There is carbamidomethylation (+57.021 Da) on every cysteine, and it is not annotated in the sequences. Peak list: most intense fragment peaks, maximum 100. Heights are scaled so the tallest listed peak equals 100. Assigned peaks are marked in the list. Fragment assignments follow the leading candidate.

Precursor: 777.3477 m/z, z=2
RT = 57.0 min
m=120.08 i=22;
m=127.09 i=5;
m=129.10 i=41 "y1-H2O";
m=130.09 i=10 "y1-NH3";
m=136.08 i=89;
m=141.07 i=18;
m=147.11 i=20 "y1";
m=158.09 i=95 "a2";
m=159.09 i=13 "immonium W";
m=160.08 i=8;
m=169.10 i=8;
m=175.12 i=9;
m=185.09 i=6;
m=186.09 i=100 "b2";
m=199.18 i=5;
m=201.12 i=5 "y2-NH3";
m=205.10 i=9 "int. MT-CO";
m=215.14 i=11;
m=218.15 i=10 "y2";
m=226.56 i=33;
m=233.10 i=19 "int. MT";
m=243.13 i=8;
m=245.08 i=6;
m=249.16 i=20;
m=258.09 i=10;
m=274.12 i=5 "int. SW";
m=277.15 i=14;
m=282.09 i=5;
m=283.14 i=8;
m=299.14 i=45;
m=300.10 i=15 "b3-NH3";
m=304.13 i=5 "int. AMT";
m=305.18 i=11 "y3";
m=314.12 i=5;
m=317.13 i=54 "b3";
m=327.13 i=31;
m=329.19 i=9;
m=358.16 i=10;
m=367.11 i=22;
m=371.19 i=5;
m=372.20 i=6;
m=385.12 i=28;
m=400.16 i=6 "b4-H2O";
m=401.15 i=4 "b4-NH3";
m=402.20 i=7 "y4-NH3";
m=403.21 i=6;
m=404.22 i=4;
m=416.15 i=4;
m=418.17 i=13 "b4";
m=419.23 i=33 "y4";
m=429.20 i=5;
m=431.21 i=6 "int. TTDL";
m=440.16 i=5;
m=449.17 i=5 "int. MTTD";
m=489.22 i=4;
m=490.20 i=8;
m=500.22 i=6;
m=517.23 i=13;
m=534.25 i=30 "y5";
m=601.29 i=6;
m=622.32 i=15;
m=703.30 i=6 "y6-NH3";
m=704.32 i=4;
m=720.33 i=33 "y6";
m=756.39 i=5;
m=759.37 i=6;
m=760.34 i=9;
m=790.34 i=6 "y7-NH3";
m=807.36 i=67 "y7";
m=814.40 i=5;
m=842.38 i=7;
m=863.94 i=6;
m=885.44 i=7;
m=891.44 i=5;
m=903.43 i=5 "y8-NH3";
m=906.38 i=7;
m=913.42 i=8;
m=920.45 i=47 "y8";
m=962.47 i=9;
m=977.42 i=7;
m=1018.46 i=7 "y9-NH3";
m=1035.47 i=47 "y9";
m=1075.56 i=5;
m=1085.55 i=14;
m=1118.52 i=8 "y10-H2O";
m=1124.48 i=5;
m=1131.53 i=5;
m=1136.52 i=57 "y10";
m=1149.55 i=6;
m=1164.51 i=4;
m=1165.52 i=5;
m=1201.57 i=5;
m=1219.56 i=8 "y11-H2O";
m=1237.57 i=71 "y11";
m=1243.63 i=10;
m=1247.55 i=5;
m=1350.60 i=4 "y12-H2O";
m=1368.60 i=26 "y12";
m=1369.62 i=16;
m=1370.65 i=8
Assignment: NAMTTDLSWDNSAK, probability 0.99
PTMs: none
Elemental formula: C64H100N18O25S
Monoisotopic mass: 1552.6828 Da
Matched intensity: 57%
Backbone bonds with an ion: 12 of 13
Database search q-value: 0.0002
Protein's organism: Fervidobacterium pennivorans
Neutral mass: 1552.681 Da
Order taken from the database: N1-A2

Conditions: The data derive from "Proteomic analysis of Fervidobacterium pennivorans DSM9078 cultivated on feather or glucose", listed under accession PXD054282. The origin of the sample is Fervidobacterium pennivorans DSM 9078. Sample details: strain: DSM 9078; genome: CP003260. For digestion, trypsin was used. Instrument used: Orbitrap Exploris 480.